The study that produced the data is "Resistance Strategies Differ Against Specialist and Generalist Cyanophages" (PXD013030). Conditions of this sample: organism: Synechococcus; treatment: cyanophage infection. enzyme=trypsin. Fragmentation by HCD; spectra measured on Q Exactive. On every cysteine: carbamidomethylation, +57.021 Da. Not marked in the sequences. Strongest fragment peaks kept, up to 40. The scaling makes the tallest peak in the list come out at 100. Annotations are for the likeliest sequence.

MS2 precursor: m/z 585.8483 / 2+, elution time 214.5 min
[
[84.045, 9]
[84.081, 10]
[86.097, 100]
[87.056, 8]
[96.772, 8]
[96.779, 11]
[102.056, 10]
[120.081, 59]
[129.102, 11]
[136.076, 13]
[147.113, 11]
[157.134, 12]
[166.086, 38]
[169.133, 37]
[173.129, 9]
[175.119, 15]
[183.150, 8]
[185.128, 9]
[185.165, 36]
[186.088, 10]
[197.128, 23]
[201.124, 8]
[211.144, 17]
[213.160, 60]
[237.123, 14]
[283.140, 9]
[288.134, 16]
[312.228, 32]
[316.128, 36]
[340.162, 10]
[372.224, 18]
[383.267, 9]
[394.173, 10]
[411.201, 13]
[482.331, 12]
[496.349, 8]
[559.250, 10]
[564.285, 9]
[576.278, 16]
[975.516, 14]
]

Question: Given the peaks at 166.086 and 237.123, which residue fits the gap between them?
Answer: gap=71.037; residue=alanine (A); residue mass=71.037

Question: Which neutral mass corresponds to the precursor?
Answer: 1169.682 Da, obtained as 2 × (m/z − 1.00728).

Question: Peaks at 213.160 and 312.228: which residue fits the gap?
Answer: Delta = 99.068; match: valine (V) (residue mass 99.068).

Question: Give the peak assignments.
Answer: 86.097 is imm L/I, 87.056 is imm N, 120.081 is imm F, 166.086 is y1, 185.165 is a2, 186.088 is int. AN, 213.160 is b2, 237.123 is y2, 283.140 is int. PAN, 312.228 is b3, 340.162 is int. GPAN, 383.267 is int. VLGL, 482.331 is b5, 559.250 is y6-NH3, 576.278 is y6

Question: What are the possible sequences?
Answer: LVVLGLGPANAF
Estimated probability: 99%